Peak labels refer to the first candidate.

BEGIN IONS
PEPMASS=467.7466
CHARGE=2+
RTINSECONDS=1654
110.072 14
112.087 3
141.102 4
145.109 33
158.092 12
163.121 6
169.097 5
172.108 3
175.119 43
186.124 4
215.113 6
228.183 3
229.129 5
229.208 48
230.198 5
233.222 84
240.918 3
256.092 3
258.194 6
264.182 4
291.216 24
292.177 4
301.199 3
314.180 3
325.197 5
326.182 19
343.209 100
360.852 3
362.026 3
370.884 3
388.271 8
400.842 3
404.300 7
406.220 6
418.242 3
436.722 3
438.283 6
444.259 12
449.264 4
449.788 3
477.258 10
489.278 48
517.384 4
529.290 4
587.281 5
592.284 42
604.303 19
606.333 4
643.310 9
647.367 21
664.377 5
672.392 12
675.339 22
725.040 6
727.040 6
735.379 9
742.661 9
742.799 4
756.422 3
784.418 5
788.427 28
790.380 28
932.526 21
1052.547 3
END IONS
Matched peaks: 175.12: y1 +R, 343.21: y3 +PA, 643.31: y6 +NAD, 292.18: b1 +[iTRAQ4plex]-F, 406.22: b2 +N, 477.26: b3 +A, 592.28: b4 +D, 158.09: y1-17, 229.13: y2-17, 325.20: y3-18, 326.18: y3-17, 264.18: a1, 449.26: a3, 112.09: imm. R-17, 145.11: cleaved tag
Proposed peptide: [iTRAQ4plex]-FNADPAR
Confidence: confident, 98%
Also possible: nothing close
Chemical formula: C38[13C]3H63N12[15N]O12; Intensity explained: 35%; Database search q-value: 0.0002; Residues whose order the peaks leave open: P5-A6

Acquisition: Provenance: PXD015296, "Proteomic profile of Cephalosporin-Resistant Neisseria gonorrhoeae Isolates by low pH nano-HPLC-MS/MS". Derived from Neisseria gonorrhoeae. Sample details: material: cells; medium: GC agar; time: 20 h growth; extract: whole-cell lysate, tryptic peptides; itraq channels: reference strain ATCC 49226 (114) and three cephalosporin-resistant clinical isolates (115, 116, 117). Proteolysis was carried out with trypsin. The mass spectrometer used for acquisition was Q Exactive.